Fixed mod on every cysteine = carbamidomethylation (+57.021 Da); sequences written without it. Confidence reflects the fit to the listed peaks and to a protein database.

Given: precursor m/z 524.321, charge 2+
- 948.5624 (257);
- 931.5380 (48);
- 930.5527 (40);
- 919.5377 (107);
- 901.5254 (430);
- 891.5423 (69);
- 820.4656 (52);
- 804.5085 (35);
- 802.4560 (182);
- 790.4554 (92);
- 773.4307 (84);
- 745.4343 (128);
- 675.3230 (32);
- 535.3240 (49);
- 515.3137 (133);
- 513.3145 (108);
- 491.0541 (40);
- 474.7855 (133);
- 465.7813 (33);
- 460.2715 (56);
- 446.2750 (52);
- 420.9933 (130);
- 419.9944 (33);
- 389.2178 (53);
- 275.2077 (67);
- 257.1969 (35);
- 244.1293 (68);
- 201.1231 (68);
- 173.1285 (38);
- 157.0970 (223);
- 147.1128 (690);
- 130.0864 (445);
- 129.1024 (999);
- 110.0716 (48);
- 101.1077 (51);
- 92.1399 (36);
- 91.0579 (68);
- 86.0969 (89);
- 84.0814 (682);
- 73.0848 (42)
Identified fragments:
- y1+, 147.11
- y2+, 275.21
- y4+, 535.32
- y6+, 804.51
- y7+, 891.54
- y7++, 446.28
- y8+, 948.56
- y8++, 474.79
- b2+, 157.10
- b3+, 244.13
- b5+, 513.31
- b7+, 773.43
- b8+, 901.53
- y1-NH3+, 130.09
- y2-H2O+, 257.20
- y8-H2O+, 930.55
- y8-NH3+, 931.54
- y8-H2O++, 465.78
- a2+, 129.10
- a7+, 745.43
- p-H2O++, 515.31
- internal SI-CO, 173.13
- internal SI, 201.12
- internal PYK, 389.22
- immonium K-NH3, 84.08
- immonium L/I, 86.10
- immonium K, 101.11
Proposed peptide: VGSIRPYKK
Probability correct: 0.99
Mods: none; Formula: C48H82N14O12; Share of listed intensity explained: 85%; Cleavages seen: 6 of 8; Source protein: Elongation factor Tu (tuf, B5Y989); Protein positions: 307-315; Species: Coprothermobacter proteolyticus; Observed mass: 1046.627 Da

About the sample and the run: Recorded for this sample: organism: SEM1b microbial consortium (Ruminiclostridium thermocellum, Coprothermobacter proteolyticus, Methanothermobacter thermautotrophicus and others); material: cells from culture; medium: spruce cellulose medium; time: 38 h. The peptides come from proteins digested with trypsin. Measured on Q Exactive (HCD).